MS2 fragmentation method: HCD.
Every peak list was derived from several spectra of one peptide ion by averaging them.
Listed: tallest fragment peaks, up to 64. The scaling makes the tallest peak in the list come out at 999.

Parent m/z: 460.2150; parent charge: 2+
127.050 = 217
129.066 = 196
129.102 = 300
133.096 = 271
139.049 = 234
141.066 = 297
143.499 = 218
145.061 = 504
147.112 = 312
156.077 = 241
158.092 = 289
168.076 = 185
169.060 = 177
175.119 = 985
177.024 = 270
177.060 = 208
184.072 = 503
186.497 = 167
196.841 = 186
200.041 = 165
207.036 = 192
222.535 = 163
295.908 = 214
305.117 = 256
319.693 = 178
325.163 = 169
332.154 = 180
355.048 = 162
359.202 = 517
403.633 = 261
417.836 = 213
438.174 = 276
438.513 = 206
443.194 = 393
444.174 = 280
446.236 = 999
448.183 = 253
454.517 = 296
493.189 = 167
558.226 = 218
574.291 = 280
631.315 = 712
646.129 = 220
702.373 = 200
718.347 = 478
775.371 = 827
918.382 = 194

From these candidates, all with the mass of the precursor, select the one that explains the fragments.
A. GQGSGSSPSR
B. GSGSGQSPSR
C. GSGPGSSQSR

Choose B, GSGSGQSPSR.

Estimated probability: 99%
Fragment assignments:
* 127.050 = b2-H2O
* 145.061 = b2
* 158.092 = y1-NH3
* 175.119 = y1
* 184.072 = b3-H2O
* 359.202 = y3
* 446.236 = y4
* 574.291 = y5
* 631.315 = y6
* 718.347 = y7
* 775.371 = y8